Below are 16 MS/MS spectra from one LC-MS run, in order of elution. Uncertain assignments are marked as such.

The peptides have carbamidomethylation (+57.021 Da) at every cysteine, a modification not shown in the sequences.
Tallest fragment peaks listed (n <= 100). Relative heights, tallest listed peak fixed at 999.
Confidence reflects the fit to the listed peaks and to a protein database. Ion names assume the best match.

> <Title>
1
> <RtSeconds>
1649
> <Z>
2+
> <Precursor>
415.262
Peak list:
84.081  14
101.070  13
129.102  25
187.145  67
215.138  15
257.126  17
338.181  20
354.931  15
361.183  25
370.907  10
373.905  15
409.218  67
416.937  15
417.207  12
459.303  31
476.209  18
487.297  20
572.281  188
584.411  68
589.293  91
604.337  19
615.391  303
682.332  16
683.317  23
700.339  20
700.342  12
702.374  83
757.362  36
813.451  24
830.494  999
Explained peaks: 84.08: imm(K-NH3), 129.10: y1-H2O+, 187.15: a2+, 215.14: b2+, 459.30: y4+, 615.39: y6+
Rank 1: TIGVVGRK - very likely, 85%
Modifications: none; Protein: Large ribosomal subunit protein uL3 (rplC, Q3K5Y8); Measured neutral mass: 828.509 Da; Order not shown by the fragments: T1-I2, G3-V4, V5-K8

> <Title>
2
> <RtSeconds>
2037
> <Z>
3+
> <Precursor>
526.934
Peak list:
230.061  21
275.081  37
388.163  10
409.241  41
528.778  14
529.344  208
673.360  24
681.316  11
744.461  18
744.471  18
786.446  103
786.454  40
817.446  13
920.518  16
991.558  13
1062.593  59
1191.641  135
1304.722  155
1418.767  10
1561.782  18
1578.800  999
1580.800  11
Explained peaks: 275.08: b2+, 388.16: b3+, 920.52: y8+, 991.56: y9+, 1062.59: y10+, 1191.64: y11+, 1304.72: y12+, 1418.77: y13+, 1578.80: p+
Rank 1: CNIEAAPGIHGQRR - very likely, 90%
Modifications: only the fixed ones; Protein: Small ribosomal subunit protein uS4 (rpsD, Q3K611); Measured neutral mass: 1577.780 Da; Order not shown by the fragments: P7-R14

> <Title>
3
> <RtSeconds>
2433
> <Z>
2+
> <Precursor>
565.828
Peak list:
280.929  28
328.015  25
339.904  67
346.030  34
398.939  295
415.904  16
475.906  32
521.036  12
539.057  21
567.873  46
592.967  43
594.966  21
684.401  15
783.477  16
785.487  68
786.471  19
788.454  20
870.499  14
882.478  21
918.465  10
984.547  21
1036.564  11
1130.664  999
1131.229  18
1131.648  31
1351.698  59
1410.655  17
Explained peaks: 684.40: b6+, 783.48: b7+, 870.50: b8+, 984.55: b9+
Rank 1: IDRLSVVSNK - very likely, 90%
Modifications: none; Protein: ATP synthase gamma chain (atpG, Q3K440); Measured neutral mass: 1129.641 Da; Order not shown by the fragments: I1-V6

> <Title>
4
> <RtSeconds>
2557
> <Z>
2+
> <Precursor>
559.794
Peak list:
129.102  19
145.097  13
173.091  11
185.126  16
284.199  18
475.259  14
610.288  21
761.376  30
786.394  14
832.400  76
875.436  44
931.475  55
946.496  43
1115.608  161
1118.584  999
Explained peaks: 129.10: y1-H2O+, 145.10: a2+, 173.09: b2+, 786.39: b8+, 946.50: y8+, 1118.58: p+
Rank 1: TAADGKLEWK - toss-up, 60%
Measured neutral mass: 1117.573 Da

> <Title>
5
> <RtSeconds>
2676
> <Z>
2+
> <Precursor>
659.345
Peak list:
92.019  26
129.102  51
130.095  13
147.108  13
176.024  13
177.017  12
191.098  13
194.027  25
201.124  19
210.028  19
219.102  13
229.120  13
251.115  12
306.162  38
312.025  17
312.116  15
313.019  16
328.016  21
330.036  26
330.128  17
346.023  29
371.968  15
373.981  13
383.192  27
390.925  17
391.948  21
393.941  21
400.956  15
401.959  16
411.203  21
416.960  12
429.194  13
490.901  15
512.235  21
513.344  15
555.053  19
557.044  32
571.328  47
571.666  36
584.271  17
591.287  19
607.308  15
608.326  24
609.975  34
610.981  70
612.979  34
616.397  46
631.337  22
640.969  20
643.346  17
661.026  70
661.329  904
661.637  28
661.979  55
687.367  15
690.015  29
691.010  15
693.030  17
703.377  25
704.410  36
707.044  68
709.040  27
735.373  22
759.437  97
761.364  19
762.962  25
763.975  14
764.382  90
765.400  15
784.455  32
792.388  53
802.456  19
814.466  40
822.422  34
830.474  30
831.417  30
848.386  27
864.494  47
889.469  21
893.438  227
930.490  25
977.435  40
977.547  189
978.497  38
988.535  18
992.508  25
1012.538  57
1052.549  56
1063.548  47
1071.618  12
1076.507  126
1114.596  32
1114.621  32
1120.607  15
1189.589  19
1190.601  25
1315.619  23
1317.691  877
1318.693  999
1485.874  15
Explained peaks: 306.16: y2+, 591.29: y5+, 848.39: y7+, 977.44: y8+, 1012.54: b9+, 1076.51: y9+, 1189.59: y10+, 1190.60: y10+ iso1, 1317.69: p+, 1318.69: p+ iso1
Rank 1: KIVEQEGLDMR - very likely, 90%
Modifications: none; Protein: Translation initiation factor IF-2 (infB, Q3KI84); Measured neutral mass: 1316.675 Da; Order not shown by the fragments: Q5-E6, G7-D9, M10-R11

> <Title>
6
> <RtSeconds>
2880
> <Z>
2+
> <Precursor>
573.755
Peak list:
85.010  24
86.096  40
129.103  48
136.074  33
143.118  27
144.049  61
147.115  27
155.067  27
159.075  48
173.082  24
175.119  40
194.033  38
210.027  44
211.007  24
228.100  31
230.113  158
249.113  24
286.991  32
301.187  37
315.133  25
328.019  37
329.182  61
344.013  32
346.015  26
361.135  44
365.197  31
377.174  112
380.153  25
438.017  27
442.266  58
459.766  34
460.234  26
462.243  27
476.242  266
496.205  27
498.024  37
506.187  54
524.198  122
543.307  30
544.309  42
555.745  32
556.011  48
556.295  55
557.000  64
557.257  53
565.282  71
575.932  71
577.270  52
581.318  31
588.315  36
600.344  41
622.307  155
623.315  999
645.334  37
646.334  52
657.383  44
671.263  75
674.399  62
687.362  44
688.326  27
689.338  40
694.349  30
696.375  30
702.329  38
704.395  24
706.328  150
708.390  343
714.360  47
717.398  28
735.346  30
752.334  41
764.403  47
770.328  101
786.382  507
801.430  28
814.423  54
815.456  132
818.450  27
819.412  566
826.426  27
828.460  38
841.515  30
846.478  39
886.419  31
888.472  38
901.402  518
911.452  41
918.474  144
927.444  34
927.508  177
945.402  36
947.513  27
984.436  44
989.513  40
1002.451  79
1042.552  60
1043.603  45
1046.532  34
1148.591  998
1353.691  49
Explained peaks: 136.07: imm(Y), 175.12: y1+, 228.10: b3-H2O+, 361.14: b4+, 377.17: y3+, 476.24: y4+, 496.21: a5+, 506.19: b5-H2O+, 524.20: b5+, 623.32: y5+, 671.26: b6+, 752.33: b7-H2O+, 770.33: b7+, 786.38: y6+, 901.40: y7+, 984.44: y8-H2O+, 1002.45: y8+
Rank 1: GSTDYFVSDR - near certain, 99%
Modifications: none; Measured neutral mass: 1145.495 Da; Order not shown by the fragments: G1-S2, S8-D9
Probably co-isolated: TGAVLEDKIDS, charge 2, m/z 574.30; its peaks: 159.08: b2+, 230.11: b3+, 329.18: b4+, 442.27: b5+, 706.33: y6+, 814.42: b8+, 819.41: y7+, 918.47: y8+, 927.51: b9+, 989.51: y9+, 1046.53: y10+

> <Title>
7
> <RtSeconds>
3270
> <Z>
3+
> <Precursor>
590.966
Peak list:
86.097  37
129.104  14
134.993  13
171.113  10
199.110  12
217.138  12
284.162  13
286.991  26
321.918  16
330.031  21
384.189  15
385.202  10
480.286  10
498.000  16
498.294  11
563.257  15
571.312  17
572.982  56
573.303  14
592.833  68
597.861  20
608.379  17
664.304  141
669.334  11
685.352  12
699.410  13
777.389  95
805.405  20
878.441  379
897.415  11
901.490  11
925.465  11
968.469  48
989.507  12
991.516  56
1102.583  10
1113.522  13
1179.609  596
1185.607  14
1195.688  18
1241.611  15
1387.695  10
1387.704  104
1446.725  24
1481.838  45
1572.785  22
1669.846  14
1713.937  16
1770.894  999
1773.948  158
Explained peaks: 86.10: imm(L/I), 129.10: y1-H2O+, 171.11: a2+, 199.11: b2+, 384.19: b4+, 608.38: y5+, 685.35: y12-H2O++, 897.42: b9+, 989.51: y8+, 1102.58: y9+, 1387.70: y12+, 1572.79: y14+, 1669.85: y15+, 1770.89: p+
Rank 1: TPNAPGMLDEHYGLKK - very likely, 90%
Modifications: none; Measured neutral mass: 1769.876 Da; Order not shown by the fragments: N3-A4, P5-M7, E10-H11, Y12-K16

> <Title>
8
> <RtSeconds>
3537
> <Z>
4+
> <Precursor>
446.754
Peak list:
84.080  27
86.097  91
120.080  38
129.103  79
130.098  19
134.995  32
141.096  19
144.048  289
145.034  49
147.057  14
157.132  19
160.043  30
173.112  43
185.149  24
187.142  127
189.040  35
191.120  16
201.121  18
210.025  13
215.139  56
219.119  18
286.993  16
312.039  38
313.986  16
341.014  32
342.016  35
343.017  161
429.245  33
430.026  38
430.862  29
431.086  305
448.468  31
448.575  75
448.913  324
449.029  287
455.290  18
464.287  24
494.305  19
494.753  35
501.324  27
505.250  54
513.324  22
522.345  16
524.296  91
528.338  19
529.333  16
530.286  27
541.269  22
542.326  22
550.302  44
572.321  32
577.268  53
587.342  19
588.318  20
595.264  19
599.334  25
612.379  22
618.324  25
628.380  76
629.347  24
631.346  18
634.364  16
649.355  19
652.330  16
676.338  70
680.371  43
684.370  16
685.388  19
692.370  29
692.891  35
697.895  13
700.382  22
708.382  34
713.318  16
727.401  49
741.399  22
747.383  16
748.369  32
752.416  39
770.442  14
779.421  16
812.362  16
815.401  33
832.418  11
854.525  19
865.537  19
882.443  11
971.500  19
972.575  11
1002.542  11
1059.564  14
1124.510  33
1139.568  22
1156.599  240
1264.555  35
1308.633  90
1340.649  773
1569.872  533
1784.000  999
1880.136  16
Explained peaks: 84.08: imm(K-NH3), 86.10: imm(L/I), 187.14: a2+, 215.14: b2+, 494.75: y9++, 529.33: b5+, 530.29: y10++, 599.33: y5-NH3+, 700.38: y6-NH3+, 815.40: y7-NH3+, 832.42: y7+, 971.50: y9-NH3+, 1059.56: y10+, 1139.57: y11-NH3+, 1156.60: y11+, 1569.87: y15+, 1784.00: p+
Rank 1: TLSVKVPAGVDTGDRIR - very likely, 90%
Modifications: none; Protein: Chaperone protein DnaJ (dnaJ, C3K274); Measured neutral mass: 1782.987 Da; Order not shown by the fragments: T1-L2, S3-K5, G9-V10, D11-R17

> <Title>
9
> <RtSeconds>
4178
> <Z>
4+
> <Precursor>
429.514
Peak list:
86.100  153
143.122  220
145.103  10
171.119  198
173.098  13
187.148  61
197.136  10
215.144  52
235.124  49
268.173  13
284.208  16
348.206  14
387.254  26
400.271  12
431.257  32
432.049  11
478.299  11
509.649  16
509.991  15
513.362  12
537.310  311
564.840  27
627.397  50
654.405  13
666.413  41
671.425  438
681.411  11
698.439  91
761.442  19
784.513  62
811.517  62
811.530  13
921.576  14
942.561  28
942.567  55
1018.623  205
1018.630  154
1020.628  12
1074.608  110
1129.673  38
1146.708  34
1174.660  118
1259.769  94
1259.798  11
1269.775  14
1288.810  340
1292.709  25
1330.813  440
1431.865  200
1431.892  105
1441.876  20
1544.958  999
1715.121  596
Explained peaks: 86.10: imm(L/I), 143.12: a2+, 348.21: int(PHL), 564.84: y10-H2O++, 654.41: y6-NH3+, 671.43: y6+, 784.51: y7+, 921.58: y8+, 1018.62: y9+, 1129.67: y10-NH3+, 1146.71: y10+, 1259.77: y11+, 1330.81: y12+, 1431.87: y13+, 1544.96: y14+
Rank 1: AVLTAIQPHLPASLKR - likely, 65%; AVLTAIQPHLPASIKR - long shot, 25%
Measured neutral mass: 1714.027 Da
Probably co-isolated: LTMMIANLKPR, charge 3, m/z 429.91; its peaks: 215.14: b2+, 400.27: y3+, 627.40: y5+, 698.44: y6+, 811.53: y7+, 942.57: y8+, 1174.66: y10+

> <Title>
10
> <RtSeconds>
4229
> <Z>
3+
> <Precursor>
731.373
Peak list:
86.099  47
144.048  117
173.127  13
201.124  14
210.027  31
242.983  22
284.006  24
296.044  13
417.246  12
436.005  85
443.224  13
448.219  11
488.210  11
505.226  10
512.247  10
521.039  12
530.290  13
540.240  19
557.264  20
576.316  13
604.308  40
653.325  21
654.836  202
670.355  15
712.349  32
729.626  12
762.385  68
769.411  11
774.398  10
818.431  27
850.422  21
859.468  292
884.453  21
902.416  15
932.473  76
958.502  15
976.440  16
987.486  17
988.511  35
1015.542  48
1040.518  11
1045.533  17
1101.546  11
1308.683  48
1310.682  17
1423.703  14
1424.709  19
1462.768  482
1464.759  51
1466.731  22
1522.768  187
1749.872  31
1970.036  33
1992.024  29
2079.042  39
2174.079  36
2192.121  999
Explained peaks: 86.10: imm(L/I), 173.13: a2+, 201.12: b2+, 443.22: b4+, 540.24: b5-NH3+, 557.26: b5+, 653.33: b6-NH3+, 654.84: y10++, 670.36: b6+, 712.35: y11++, 769.41: b7+, 818.43: y13++, 884.45: b8+, 932.47: y15++, 987.49: y16-H2O++, 1308.68: y10+, 1423.70: y11+, 1424.71: y11+ iso1, 1522.77: y12+, 1749.87: y14+, 1992.02: y16+, 2079.04: y17+, 2192.12: p+
Rank 1: LSQNNIVDPENRYNQIFK - very likely, 90%
Modifications: none; Measured neutral mass: 2191.097 Da; Order not shown by the fragments: P9-K18

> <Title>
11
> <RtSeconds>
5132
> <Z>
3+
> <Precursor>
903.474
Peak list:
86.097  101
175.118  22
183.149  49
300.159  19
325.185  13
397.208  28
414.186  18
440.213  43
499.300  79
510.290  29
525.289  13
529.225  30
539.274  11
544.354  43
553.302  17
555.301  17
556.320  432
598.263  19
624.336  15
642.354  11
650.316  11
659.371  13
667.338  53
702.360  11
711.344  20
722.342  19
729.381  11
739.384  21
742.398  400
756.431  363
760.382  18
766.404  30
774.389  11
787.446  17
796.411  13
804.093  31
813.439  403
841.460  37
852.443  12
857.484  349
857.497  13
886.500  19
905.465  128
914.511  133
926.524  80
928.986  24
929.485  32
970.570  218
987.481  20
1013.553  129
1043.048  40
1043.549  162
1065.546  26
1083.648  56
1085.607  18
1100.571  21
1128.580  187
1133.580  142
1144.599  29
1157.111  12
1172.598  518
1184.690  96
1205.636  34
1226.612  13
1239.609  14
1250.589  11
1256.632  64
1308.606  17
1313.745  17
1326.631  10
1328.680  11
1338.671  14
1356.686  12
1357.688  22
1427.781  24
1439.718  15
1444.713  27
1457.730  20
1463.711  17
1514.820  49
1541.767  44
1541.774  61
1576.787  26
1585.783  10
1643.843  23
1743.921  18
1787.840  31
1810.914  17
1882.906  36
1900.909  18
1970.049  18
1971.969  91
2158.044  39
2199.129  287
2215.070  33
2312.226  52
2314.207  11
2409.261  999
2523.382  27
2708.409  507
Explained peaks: 86.10: imm(L/I), 175.12: y1+, 300.16: b3+, 325.19: int(PIN), 397.21: b4+, 440.21: int(PIND), 510.29: b5+, 544.35: y4+, 624.34: b6+, 642.35: y5-NH3+, 659.37: y5+, 667.34: int(PINDLN), 722.34: b7-NH3+, 756.43: y6+, 813.44: y14-H2O++, 852.44: b8+, 857.48: y7+, 928.99: y16++, 929.49: y16++ iso1, 970.57: y8+, 1043.05: y18++, 1065.55: b10+, 1083.65: y9+, 1184.69: y10+, 1313.75: y11+, 1427.78: y12+, 1514.82: y13+, 1643.84: y14+, 1970.05: y17+, 2199.13: y19+, 2312.23: y20+, 2409.26: y21+, 2708.41: p+
Rank 1: ADLPINDLNVESNETLITPDQLKR - near certain, 99%
Modifications: none; Measured neutral mass: 2707.400 Da; Order not shown by the fragments: A1-L3, N9-V10, Q21-K23

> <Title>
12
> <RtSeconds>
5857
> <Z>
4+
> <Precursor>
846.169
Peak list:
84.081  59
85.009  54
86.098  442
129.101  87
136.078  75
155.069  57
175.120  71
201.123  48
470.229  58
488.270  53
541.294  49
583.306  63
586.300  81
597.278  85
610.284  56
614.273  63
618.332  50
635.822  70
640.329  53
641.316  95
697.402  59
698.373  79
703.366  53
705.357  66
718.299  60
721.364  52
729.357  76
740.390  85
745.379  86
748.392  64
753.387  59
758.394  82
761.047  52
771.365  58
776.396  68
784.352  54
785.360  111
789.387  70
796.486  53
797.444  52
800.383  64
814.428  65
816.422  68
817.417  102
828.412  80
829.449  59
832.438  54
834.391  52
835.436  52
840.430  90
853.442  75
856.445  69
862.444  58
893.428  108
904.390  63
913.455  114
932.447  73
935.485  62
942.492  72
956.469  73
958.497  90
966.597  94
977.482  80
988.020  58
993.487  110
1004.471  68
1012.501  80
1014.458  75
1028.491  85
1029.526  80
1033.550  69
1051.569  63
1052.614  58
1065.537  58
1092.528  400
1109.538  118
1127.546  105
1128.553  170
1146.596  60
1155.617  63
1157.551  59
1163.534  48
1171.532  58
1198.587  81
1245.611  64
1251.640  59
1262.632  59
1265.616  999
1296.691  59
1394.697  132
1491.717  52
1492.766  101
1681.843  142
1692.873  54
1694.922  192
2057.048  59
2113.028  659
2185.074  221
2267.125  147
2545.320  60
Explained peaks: 84.08: imm(K-NH3), 86.10: imm(L/I), 136.08: imm(Y), 175.12: y1+, 470.23: b8-H2O++, 828.41: b7+, 893.43: y7+, 935.49: y15++, 1004.47: y8-NH3+, 1014.46: b9+, 1028.49: y17++, 1092.53: y19++, 1109.54: b10-H2O+, 1127.55: b10+, 1198.59: b11+, 1265.62: y10+, 1492.77: y12+, 2113.03: y18+
Rank 1: GNWQDKVEGLAAGADDYVVKPFQFEELEAR - very likely, 90%
Modifications: none; Measured neutral mass: 3380.647 Da; Order not shown by the fragments: G1-V7, E8-G9, A14-D15, D16-V18, V19-K20, P21-Q23, F24-A29

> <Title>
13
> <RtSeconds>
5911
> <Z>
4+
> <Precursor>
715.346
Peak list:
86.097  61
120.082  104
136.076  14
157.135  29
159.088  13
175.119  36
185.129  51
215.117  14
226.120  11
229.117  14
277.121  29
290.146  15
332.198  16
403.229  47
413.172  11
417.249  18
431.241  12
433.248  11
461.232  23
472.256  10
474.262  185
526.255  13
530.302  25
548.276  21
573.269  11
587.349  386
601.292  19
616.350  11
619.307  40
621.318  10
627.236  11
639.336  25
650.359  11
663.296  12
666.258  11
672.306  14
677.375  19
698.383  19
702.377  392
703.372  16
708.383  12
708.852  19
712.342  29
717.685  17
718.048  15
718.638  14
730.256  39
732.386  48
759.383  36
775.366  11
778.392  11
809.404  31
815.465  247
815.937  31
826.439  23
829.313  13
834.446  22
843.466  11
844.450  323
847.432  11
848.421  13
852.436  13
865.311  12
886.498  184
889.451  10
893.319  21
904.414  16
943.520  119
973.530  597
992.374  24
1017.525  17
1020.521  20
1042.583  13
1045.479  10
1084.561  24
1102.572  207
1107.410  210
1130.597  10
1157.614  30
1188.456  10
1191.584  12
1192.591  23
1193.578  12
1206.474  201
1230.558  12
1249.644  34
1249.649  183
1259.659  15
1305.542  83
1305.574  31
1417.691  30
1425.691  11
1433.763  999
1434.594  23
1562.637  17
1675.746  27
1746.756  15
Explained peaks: 86.10: imm(L/I), 120.08: imm(F), 431.24: y3+, 530.30: y4+, 677.38: y5+, 708.85: y13++, 759.38: y14++, 889.45: y16++, 1020.52: y8+, 1191.58: y11+
Rank 1: WFNDEKGFGFITPQGGGDDLFVHFK - very likely, 90%
Modifications: none; Measured neutral mass: 2857.355 Da; Order not shown by the fragments: W1-G9, F10-I11, P13-Q14, D18-L20, H23-K25

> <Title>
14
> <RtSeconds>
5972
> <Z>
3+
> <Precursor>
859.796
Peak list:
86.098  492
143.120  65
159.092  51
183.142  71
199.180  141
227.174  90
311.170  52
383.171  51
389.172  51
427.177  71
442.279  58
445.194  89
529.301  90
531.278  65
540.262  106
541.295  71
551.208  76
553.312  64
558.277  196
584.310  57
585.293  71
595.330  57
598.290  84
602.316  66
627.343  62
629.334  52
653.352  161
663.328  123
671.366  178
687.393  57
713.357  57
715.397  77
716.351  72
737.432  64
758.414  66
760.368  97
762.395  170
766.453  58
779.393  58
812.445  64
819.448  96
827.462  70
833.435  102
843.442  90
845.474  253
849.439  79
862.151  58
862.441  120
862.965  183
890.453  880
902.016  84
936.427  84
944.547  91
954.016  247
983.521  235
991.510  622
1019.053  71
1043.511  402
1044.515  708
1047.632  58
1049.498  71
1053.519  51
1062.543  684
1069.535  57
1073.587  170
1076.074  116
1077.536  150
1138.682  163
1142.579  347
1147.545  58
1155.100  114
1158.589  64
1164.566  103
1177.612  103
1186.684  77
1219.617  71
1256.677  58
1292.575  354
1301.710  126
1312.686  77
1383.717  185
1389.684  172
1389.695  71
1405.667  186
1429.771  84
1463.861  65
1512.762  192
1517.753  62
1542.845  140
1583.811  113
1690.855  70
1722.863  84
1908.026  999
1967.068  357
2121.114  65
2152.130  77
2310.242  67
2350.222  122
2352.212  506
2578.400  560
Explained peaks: 86.10: imm(L/I), 199.18: a2+, 227.17: b2+, 445.19: int(LDDT), 540.26: b5-H2O+, 558.28: b5+, 584.31: y5-H2O+, 585.29: y5-NH3+, 602.32: y5+, 653.35: b6-H2O+, 671.37: b6+, 954.02: y18++, 1043.51: y9+, 1142.58: y10+, 1312.69: y12+, 1383.72: y13+, 1512.76: y14+, 1583.81: y15+
Rank 1: ILDDTLPLLAEAGIVPTENPDKSR - very likely, 90%
Modifications: none; Protein: ATP phosphoribosyltransferase (hisG, Q3KHZ3); Measured neutral mass: 2576.366 Da; Order not shown by the fragments: D3-T5, P7-L9, G13-I14, P16-N19, P20-R24

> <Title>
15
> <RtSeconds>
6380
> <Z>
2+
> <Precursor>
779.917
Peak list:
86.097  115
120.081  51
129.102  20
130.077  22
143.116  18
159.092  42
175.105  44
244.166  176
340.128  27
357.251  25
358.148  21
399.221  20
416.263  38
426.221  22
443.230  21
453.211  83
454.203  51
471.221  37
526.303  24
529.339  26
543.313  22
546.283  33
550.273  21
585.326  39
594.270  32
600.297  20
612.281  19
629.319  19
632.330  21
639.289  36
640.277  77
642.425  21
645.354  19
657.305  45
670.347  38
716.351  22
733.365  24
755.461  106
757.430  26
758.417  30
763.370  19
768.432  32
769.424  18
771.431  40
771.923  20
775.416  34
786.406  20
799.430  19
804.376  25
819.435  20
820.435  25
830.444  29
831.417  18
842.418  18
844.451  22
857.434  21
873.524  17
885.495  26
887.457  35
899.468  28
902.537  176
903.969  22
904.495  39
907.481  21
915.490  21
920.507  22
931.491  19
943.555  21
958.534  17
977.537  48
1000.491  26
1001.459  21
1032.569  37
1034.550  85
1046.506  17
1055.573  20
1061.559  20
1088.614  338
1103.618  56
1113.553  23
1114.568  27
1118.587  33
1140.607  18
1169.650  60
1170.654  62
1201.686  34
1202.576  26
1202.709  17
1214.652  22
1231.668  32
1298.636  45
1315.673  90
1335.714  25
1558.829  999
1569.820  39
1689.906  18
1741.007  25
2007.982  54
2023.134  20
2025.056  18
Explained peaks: 86.10: imm(L/I), 120.08: imm(F), 129.10: y1-H2O+, 159.09: imm(W), 244.17: y2+, 340.13: b4-H2O+, 357.25: y3+, 453.21: b5-H2O+, 471.22: b5+, 639.29: b6-H2O+, 640.28: b6-NH3+, 657.31: b6+, 755.46: y7+, 804.38: b7+, 885.50: y8-NH3+, 902.54: y8+, 1088.61: y9+, 1113.55: b10-H2O+, 1201.69: y10+, 1202.58: b11+, 1298.64: b12-NH3+, 1315.67: b12+, 1558.83: p+
Rank 1: EGGNLWFDVLAIPK - very likely, 90%
Modifications: none; Measured neutral mass: 1557.819 Da; Order not shown by the fragments: E1-N4, D8-A11, P13-K14

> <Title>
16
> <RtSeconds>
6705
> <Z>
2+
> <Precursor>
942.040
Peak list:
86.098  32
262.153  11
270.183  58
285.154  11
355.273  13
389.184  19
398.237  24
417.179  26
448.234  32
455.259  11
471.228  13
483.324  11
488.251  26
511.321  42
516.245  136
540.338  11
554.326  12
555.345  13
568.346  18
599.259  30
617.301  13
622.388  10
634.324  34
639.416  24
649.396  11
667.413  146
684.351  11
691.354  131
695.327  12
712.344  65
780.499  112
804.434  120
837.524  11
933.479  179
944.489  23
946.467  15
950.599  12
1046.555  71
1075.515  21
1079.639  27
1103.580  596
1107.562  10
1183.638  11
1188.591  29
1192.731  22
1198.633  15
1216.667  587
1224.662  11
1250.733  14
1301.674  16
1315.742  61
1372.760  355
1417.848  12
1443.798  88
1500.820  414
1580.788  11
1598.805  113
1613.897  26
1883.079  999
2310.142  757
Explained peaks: 86.10: imm(L/I), 262.15: y2+, 270.18: b3+, 285.15: int(GAGV), 448.23: y3+, 511.32: b6+, 568.35: b7+, 617.30: y5-NH3+, 634.32: y5+, 639.42: a8+, 649.40: b8-H2O+, 667.41: b8+, 691.35: y6+, 780.50: b9+, 804.43: y7+, 837.52: b10+, 933.48: y8+, 950.60: b11+, 1046.56: y9+, 1079.64: b12+, 1103.58: y10+, 1192.73: b13+, 1216.67: y11+, 1315.74: y12+, 1372.76: y13+, 1417.85: b16-H2O+, 1443.80: y14+, 1500.82: y15+, 1613.90: y16+, 1883.08: p+
Rank 1: LGVIGAGVIGLELGSVWSR - near certain, 99%
Modifications: none; Measured neutral mass: 1882.065 Da; Order not shown by the fragments: L1-V3, S15-V16, S18-R19

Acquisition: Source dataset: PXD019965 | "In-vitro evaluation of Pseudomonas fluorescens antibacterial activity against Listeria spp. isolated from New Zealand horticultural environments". The specimen is from Pseudomonas fluorescens. Cultures grown 24 h in BHI broth, pelleted; whole-cell lysates urea-denatured, cysteines alkylated with iodoacetamide, trypsin digested; nanoLC-MS/MS on TripleTOF 6600 with information-dependent acquisition, ProteinPilot search against UniProt P. fluorescens. Experimental condition: material: cells; medium: BHI broth; time: 24 h growth; extract: whole-cell lysate, tryptic digest. Enzyme: trypsin. The mass spectrometer used for acquisition was TripleTOF 6600.